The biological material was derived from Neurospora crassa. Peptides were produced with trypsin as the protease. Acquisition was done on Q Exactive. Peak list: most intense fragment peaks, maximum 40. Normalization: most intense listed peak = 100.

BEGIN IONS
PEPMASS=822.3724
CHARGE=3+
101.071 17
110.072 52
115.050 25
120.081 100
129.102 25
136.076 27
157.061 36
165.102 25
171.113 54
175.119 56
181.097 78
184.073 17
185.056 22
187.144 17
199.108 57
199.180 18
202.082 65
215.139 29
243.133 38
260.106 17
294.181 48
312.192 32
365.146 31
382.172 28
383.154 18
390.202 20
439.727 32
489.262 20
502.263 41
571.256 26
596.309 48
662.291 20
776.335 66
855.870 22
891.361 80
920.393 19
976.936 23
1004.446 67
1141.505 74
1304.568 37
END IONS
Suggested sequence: SNPTLLEFMQYHIDNC[+57.0215]PTER (90%)
Elemental formula: C106H161N29O35S2
Monoisotopic mass: 2464.1151 Da
Intensity explained: 83%
Bonds covered: 12 of 19
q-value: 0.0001
Protein match: Fatty acid synthase subunit alpha (cel-1, V5IMT9)
Location: 437-456
Species: Neurospora crassa
Measured neutral mass: 2464.095 Da
Ion assignments:
mz,ion
175.119,y1 +R
502.263,y4 +PTE
662.291,y5 +C[+57.0215]
776.335,y6 +N
891.361,y7 +D
1004.446,y8 +I
1141.505,y9 +H
571.256,y9²⁺
1304.568,y10 +Y
855.870,y13²⁺ +FMQ
920.393,y14²⁺ +E
976.936,y15²⁺ +L
202.082,b2 +SN
184.073,b2-H2O
185.056,b2-NH3
382.172,b4-H2O
383.154,b4-NH3
171.113,internal PT-CO
181.097,internal PT-H2O
187.144,internal TL-CO
199.108,internal PT
215.139,internal TL
243.133,internal LE
260.106,internal MQ
294.181,internal PTL-H2O
312.192,internal PTL
390.202,internal LEF
101.071,imm(Q)
110.072,imm(H)
120.081,imm(F)
136.076,imm(Y)